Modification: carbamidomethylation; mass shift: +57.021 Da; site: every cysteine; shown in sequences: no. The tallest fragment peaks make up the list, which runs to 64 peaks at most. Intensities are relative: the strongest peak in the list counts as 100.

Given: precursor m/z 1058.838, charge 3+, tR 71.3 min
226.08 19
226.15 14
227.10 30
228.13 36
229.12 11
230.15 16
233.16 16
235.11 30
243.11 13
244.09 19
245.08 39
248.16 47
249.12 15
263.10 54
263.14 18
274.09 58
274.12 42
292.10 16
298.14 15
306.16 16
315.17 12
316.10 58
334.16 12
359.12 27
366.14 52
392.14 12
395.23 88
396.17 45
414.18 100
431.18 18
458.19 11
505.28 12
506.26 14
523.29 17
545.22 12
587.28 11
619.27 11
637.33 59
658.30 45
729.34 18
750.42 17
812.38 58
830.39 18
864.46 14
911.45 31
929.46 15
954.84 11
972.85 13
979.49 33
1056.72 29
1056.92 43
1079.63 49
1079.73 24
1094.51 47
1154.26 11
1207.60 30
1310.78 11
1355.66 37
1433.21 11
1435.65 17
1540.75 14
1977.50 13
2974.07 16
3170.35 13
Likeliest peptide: EFHMLATVFDENLSWFLDDNINQFTK
Confidence in the match: very strong
Alternative assignments: none
PTMs: none
Chemical formula: C146H208N34O44S
Share of listed intensity explained: 65%
Backbone bonds with an ion: 16 of 25
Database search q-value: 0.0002
Stretches of unproven order: E1-H3, F9-S14, W15-F16, T25-K26
Fragment annotation: 248.16 = y2, 395.23 = y3, 523.29 = y4, 637.33 = y5, 750.42 = y6, 864.46 = y7, 979.49 = y8, 1094.51 = y9, 1207.60 = y10, 1540.75 = y12, 414.18 = b3, 545.22 = b4, 658.30 = b5, 729.34 = b6, 830.39 = b7, 929.46 = b8, 230.15 = y2-H2O, 505.28 = y4-H2O, 506.26 = y4-NH3, 396.17 = b3-H2O, 812.38 = b7-H2O, 911.45 = b8-H2O, 587.28 = b10-H2O++, 249.12 = a2, 226.08 = EN-H2O internal, 228.13 = NL internal, 229.12 = LD internal, 235.11 = FD-CO internal, 243.11 = NQ internal, 244.09 = EN internal, 245.08 = DE internal, 263.10 = FD internal, 274.12 = SW internal, 306.16 = WF-CO internal, 315.17 = NLS internal, 334.16 = WF internal, 359.12 = DEN internal, 392.14 = FDE internal, 458.19 = LDDN internal

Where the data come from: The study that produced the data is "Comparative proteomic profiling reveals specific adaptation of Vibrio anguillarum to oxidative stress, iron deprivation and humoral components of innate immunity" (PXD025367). Digestion was done with trypsin. MS/MS on Q Exactive, fragmentation by HCD.